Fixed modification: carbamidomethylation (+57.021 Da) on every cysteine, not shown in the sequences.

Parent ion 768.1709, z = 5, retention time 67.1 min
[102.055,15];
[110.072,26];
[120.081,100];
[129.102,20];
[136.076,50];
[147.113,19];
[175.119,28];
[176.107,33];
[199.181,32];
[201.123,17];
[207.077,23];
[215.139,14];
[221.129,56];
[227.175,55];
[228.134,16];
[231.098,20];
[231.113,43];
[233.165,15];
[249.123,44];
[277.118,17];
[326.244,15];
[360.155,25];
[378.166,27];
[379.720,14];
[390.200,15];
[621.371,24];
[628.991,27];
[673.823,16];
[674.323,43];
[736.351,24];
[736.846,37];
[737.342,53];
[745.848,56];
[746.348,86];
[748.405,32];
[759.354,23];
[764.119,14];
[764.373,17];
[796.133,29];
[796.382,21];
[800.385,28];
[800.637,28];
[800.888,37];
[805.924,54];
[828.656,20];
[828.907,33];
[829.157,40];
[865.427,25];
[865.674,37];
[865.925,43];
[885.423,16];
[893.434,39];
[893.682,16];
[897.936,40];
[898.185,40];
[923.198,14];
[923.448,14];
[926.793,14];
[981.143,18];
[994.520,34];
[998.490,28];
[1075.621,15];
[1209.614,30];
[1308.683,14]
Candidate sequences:
1) FTEFIEQYTGHVQQQDHHPSQQGQGGLHGIYLR via the M+1 peak (very low)
2) FTEFIEQ[+0.9840]YTGHVQQQDHHPSQQGQGGLHGIYLR (very low)
3) FTEFIEQYTGHVQQQ[+0.9840]DHHPSQQGQGGLHGIYLR (very low)
4) FTEFIEQYTGHVQ[+0.9840]QQDHHPSQQGQGGLHGIYLR (very low)
Measured neutral mass: 3835.818 Da (M+1 peak)
Fragment annotation, taking the likeliest candidate:
m/z 120.081: Imm-F
m/z 221.129: a2+
m/z 805.924: y15++
m/z 136.076: Imm-Y
m/z 249.123: b2+
m/z 231.113: b2-H2O+
m/z 175.119: y1+
m/z 628.991: y17+++
m/z 378.166: b3+
m/z 110.072: Imm-H
m/z 360.155: b3-H2O+
m/z 621.371: y5+
m/z 981.143: y26+++
m/z 764.373: precursor-H2O^5
m/z 228.134: int. GGL
m/z 390.200: int. EFI
m/z 102.055: Imm-E
m/z 379.720: y6++
m/z 926.793: y25+++

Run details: Species: Homo sapiens. Conditions of this sample: material: bladder tissue; method: LC-MS/MS, Q Exactive HF. Enzyme used for proteolysis: trypsin. These are HCD spectra.